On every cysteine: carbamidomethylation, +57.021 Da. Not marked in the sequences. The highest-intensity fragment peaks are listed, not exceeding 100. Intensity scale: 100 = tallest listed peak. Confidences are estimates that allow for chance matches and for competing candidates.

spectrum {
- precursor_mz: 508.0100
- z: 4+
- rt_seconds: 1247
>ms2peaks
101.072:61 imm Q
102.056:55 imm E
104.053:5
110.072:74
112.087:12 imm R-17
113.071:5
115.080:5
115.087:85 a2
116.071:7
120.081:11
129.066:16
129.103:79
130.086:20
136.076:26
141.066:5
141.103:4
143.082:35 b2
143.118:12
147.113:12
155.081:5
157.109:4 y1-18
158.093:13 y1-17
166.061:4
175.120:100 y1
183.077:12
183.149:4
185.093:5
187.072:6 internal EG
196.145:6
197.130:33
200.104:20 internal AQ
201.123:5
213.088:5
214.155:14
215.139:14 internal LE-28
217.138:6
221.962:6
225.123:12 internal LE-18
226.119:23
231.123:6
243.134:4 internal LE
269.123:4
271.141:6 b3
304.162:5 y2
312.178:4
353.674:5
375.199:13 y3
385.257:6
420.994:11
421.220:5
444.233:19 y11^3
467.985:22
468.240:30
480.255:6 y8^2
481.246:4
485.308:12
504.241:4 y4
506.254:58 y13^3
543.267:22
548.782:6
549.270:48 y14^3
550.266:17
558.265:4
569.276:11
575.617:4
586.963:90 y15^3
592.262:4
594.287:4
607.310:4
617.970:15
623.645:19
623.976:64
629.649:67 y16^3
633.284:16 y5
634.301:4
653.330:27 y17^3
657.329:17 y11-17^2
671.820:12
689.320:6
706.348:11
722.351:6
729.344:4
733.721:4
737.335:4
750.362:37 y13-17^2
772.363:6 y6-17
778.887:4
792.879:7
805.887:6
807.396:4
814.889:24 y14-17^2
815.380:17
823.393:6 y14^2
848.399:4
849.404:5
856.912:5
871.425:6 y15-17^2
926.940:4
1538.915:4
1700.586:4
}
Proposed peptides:
1. AAQLEGERSQGLREEAER | 90%
PTMs: none | Molecular formula: C81H137N29O32 | Calculated mass: 2027.9984 Da | Explained intensity: 52% | Residues whose order the peaks leave open: G6-E7, R8-Q10, G11-R13

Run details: Origin (species): Homo sapiens. Sample details: material: peripheral blood mononuclear cells; treatment: inflammatory stimulation; extract: cytoplasmic protein fraction; method: Q Exactive, shotgun LC-MS/MS. The protease used was trypsin. The experiment used HCD for fragmentation.